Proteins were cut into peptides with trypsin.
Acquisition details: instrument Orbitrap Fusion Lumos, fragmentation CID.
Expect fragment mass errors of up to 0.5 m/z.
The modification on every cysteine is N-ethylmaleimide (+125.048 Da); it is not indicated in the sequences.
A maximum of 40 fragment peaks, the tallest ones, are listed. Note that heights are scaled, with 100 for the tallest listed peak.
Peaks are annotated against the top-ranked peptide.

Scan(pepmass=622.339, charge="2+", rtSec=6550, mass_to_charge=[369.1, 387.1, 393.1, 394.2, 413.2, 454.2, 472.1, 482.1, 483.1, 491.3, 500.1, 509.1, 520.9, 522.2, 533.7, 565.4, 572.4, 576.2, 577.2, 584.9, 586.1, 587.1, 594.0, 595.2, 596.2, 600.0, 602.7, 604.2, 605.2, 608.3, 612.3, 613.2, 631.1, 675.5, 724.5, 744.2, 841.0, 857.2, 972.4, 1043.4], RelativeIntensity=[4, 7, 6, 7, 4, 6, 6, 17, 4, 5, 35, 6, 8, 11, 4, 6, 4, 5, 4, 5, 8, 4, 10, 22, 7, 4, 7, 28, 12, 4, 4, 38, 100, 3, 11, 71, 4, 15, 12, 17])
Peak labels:
| m/z | ion |
|---|---|
| 369.1 | b(4)-H2O |
| 387.1 | b(4) |
| 472.1 | a(5) |
| 482.1 | b(5)-H2O |
| 483.1 | b(5)-H2O 13C |
| 500.1 | b(5) |
| 522.2 | y(9) 2+ |
| 595.2 | b(6)-H2O |
| 631.1 | y(5) |
| 744.2 | y(6) |
| 857.2 | y(7) |
| 972.4 | y(8) |
| 1043.4 | y(9) |
Peptide call: SLADILPDMIR
Estimated confidence: 99%
Modifications: none
Chemical formula: C54H94N14O17S
Calculated monoisotopic mass: 1242.6642 Da
Bonds covered: 5 of 10
Observed mass: 1242.663 Da
Residues whose order the peaks leave open: S1-L2, P7-R11